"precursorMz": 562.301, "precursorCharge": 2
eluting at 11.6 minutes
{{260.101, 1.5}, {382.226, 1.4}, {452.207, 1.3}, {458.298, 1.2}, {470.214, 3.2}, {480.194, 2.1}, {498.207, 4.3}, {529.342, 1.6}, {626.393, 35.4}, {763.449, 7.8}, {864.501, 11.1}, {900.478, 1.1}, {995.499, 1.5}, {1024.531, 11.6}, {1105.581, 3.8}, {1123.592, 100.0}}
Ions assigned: 458.298 y4, 529.342 y5, 626.393 y6, 763.449 y7, 382.226 y7^2+, 864.501 y8, 1024.531 y9, 260.101 b2, 498.207 b4, 480.194 b4-18, 470.214 a4, 1123.592 precursor
Leading candidate: VC[+57.0215]THPAGLIR
Match confidence: 0.99
Modified residues: carbamidomethylation on C2; Formula: C48H82N16O13S; Source protein: Ribosomal protein S14 (PDIGIT_LOCUS14378, A0A9W4USC1)

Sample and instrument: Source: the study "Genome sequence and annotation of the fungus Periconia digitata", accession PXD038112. The material is from Periconia digitata. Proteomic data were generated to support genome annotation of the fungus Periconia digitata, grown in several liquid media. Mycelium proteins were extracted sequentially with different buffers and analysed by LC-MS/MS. Conditions of this sample: strain: Y3 (CNCM I-4278); material: mycelium. Digestion: trypsin. Acquisition was done on timsTOF Pro.